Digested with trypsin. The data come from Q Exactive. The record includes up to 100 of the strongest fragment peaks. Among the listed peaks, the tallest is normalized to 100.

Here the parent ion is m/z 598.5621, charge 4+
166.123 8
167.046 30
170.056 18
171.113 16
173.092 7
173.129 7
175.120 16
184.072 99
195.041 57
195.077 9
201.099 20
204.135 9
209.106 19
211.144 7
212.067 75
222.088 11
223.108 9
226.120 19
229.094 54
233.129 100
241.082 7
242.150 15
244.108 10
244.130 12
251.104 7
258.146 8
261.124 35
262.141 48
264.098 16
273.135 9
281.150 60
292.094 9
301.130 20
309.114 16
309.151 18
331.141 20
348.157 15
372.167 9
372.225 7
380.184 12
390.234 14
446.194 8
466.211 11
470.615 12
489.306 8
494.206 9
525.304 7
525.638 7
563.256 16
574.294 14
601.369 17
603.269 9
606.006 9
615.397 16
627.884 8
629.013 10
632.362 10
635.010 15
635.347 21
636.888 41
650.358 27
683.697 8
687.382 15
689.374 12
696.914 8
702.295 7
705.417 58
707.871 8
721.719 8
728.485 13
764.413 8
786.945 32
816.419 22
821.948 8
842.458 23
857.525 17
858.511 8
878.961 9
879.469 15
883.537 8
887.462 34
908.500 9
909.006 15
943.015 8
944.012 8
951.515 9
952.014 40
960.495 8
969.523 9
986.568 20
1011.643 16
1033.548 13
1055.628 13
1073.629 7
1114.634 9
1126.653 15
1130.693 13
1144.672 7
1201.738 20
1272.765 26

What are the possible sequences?
1. NNPYSGWYHAATTVRLAVKDK 0.99

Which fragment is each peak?
262.141 = y_2; 390.234 = y_3; 489.306 = y_4; 1130.693 = y_10; 1201.738 = y_11; 601.369 = y_11 2+; 1272.765 = y_12; 636.888 = y_12 2+; 705.417 = y_13 2+; 470.615 = y_13 3+; 786.945 = y_14 2+; 908.500 = y_16 2+; 606.006 = y_16 3+; 952.014 = y_17 2+; 635.010 = y_17 3+; 1033.548 = y_18 2+; 689.374 = y_18 3+; 721.719 = y_19 3+; 229.094 = b_2; 244.130 = y_2-H2O; 372.225 = y_3-H2O; 1011.643 = y_9-H2O; 627.884 = y_12-H2O 2+; 943.015 = y_17-H2O 2+; 212.067 = b_2-NH3; 201.099 = a_2; 331.141 = int. SGW; 348.157 = int. PYS; 372.167 = int. YHA; 494.206 = int. YSGW; 635.347 = y_17 3+ iso1; 909.006 = y_16 2+ iso1

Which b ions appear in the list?
b2.